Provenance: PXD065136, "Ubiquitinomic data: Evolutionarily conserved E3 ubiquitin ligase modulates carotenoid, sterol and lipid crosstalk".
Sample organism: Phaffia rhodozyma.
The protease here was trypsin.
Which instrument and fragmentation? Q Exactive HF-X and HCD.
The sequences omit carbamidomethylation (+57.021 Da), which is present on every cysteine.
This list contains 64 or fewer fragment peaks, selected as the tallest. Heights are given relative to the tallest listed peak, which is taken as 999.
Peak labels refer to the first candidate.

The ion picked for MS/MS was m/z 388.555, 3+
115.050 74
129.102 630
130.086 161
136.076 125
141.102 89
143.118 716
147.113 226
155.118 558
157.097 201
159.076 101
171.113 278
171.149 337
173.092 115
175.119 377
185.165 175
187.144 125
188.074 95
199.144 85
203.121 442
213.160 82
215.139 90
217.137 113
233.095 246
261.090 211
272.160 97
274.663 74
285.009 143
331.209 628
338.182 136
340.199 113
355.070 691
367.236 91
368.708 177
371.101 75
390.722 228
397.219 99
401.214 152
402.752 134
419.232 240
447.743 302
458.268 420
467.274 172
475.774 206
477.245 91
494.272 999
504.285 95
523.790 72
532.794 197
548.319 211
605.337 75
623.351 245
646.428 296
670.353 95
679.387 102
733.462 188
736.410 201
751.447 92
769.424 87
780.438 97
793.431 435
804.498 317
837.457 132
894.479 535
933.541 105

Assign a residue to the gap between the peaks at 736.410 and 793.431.
Gap 57.021: glycine (G), residue mass 57.021.

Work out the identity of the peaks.
m/z 129.102: a2
m/z 136.076: imm. Y
m/z 157.097: b2
m/z 175.119: y1
m/z 272.160: internal GIT
m/z 331.209: y3
m/z 368.708: y5++
m/z 397.219: y6++
m/z 401.214: internal TGK[GG]
m/z 447.743: y7++
m/z 477.245: y4-NH3
m/z 494.272: y4
m/z 504.285: y8++
m/z 523.790: y9-H2O++
m/z 532.794: y9++
m/z 736.410: y5
m/z 793.431: y6
m/z 894.479: y7

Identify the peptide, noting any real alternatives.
{"VGITGK[GG]YGVR": 0.99}